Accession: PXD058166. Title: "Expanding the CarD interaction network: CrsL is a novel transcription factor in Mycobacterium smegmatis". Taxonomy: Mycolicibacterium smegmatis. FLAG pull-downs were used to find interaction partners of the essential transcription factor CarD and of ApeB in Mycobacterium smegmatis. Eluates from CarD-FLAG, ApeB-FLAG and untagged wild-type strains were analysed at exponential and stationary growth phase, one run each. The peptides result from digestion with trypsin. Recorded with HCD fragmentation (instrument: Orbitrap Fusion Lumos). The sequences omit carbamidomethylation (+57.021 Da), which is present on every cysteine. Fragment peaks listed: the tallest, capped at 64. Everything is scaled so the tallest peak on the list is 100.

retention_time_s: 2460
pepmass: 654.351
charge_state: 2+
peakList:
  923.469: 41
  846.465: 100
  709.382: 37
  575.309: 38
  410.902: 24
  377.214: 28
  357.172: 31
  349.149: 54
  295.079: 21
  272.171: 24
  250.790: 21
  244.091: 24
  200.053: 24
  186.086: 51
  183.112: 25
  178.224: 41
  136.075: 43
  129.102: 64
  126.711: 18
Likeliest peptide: GQYITAVLGETR
Confidence: fairly confident, 90%
Mods: none; Molecular formula: C57H94N16O19; Calculated monoisotopic mass: 1306.6881 Da; Bond coverage: 4 of 11; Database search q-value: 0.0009; Precursor neutral mass: 1306.687 Da
Marked peaks: 846.465 is b8; 349.149 is b3; 186.086 is b2; 136.075 is Y immonium; 575.309 is y5